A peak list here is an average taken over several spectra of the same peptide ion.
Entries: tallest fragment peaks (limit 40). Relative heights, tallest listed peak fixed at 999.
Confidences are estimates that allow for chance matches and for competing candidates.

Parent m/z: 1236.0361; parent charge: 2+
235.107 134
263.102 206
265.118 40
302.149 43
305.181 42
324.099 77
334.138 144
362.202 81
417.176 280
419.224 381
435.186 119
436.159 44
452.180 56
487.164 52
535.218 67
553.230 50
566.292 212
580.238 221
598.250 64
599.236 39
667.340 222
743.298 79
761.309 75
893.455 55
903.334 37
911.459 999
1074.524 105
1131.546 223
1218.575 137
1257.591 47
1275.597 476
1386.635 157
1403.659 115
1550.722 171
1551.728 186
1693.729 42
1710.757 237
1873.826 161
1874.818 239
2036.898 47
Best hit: DFATYYC(+57.02)FQGSGYPFTFGGGTK
Conf.: 0.99
Not ruled out: -
Modified residues: carbamidomethylation on C7 | Monoisotopic mass: 2470.0576 Da | Matched intensity: 96% | Bonds covered: 17 of 21
Peaks accounted for:
235.107 134 a2
263.102 206 b2
265.118 40 TY internal
302.149 43 unassigned
305.181 42 y3
324.099 77 YC(+57.02) internal
334.138 144 b3
362.202 81 y4
417.176 280 b4-H2O
419.224 381 y5
435.186 119 b4
436.159 44 C(+57.02)FQ internal
452.180 56 unassigned
487.164 52 YYC(+57.02) internal
535.218 67 unassigned
553.230 50 unassigned
566.292 212 y6
580.238 221 b5-H2O
598.250 64 b5
599.236 39 YC(+57.02)FQ internal
667.340 222 y7
743.298 79 b6-H2O
761.309 75 b6
893.455 55 y9-H2O
903.334 37 b7-H2O
911.459 999 y9
1074.524 105 y10
1131.546 223 y11
1218.575 137 y12
1257.591 47 y13-H2O
1275.597 476 y13
1386.635 157 y14-NH3
1403.659 115 y14
1550.722 171 y15
1551.728 186 y15 13C
1693.729 42 y16-NH3
1710.757 237 y16
1873.826 161 y17
1874.818 239 y17 13C
2036.898 47 unassigned

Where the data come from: Spectra were acquired by HCD fragmentation.